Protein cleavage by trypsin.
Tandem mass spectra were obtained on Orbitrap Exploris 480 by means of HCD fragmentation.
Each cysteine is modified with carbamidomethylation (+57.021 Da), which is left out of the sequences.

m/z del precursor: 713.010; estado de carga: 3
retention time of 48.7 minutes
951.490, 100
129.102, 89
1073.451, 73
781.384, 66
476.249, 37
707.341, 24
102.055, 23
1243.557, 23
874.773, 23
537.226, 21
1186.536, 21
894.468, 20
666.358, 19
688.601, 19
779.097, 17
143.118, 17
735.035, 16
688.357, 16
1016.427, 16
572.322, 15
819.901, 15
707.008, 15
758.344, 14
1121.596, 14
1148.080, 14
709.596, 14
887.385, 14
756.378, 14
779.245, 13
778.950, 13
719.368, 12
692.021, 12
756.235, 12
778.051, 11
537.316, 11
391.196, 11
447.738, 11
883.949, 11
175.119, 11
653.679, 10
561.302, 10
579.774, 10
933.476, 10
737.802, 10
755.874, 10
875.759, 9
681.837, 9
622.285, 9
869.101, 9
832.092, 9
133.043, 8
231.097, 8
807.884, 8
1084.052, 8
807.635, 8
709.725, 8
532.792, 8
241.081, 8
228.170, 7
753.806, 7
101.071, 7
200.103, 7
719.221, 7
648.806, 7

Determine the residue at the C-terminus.
It is arginine (R).

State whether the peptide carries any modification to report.
No reportable modification.

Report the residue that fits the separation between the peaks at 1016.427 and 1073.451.
Measured gap 57.024 versus residue mass 57.021: a match to glycine (G).

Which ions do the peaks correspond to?
101.07 -> Imm-Q, 102.06 -> Imm-E, 175.12 -> y1, 200.10 -> internal-AQ, 391.20 -> y6++, 447.74 -> y7++, 476.25 -> y8++, 532.79 -> y9++, 537.23 -> b10++, 537.32 -> y4, 561.30 -> y10++, 622.29 -> b12++, 666.36 -> y5, 681.84 -> y12-NH3++, 707.01 -> precursor-H2O+++, 707.34 -> precursor-NH3+++, 758.34 -> b7, 781.38 -> y6, 887.39 -> b8, 894.47 -> y7, 933.48 -> y8-H2O, 951.49 -> y8, 1016.43 -> b9, 1073.45 -> b10, 1121.60 -> y10, 1186.54 -> b11, 1243.56 -> b12

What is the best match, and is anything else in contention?
SGEERAQEEGIGIDESKFR (secure, 99%)

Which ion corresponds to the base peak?
m/z 951.490 represents y8, namely the last 8 residues (GIDESKFR), charge 1+.

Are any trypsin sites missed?
missed=2; after R5 and K17.